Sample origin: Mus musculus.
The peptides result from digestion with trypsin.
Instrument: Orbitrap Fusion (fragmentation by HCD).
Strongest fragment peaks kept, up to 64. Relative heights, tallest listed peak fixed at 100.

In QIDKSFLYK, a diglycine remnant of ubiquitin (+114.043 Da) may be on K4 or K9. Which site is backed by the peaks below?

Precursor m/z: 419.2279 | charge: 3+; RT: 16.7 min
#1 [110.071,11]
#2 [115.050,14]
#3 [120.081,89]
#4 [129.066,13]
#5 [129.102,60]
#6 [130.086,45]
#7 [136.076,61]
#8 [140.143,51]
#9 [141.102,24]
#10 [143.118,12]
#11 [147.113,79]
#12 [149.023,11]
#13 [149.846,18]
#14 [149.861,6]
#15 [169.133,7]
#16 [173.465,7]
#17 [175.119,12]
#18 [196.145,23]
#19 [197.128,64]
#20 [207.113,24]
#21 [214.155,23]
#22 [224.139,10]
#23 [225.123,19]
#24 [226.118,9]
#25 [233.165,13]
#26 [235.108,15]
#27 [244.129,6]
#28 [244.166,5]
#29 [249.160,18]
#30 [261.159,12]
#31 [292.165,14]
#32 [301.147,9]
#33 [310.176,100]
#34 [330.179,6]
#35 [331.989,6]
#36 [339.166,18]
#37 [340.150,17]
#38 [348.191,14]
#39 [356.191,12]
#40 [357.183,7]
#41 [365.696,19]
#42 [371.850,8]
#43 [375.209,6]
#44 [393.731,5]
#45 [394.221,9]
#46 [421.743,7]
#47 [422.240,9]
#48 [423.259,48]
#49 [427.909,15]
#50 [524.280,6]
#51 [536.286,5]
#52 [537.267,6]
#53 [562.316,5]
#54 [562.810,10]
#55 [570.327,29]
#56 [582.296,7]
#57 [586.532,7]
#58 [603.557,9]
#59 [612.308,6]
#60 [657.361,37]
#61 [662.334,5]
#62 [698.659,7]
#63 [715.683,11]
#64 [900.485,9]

For y1+ at 147.113, y2+ at 310.176 and y3+ at 423.259, K4 gives a match and placement on K9 gives none. Modification site K4, peptide QIDK[GG]SFLYK.

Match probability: 0.99
Annotated peaks:
m/z 147.113: y1+
m/z 310.176: y2+
m/z 423.259: y3+
m/z 570.327: y4+
m/z 657.361: y5+
m/z 129.102: y1-H2O+
m/z 130.086: y1-NH3+
m/z 292.165: y2-H2O+
m/z 224.139: b2-H2O+
m/z 225.123: b2-NH3+
m/z 339.166: b3-H2O+
m/z 340.150: b3-NH3+
m/z 214.155: a2+
m/z 207.113: internal-SF-CO
m/z 233.165: internal-FL-CO
m/z 235.108: internal-SF
m/z 261.159: internal-FL
m/z 330.179: internal-K[GG]S
m/z 348.191: internal-SFL
m/z 120.081: Imm-F
m/z 136.076: Imm-Y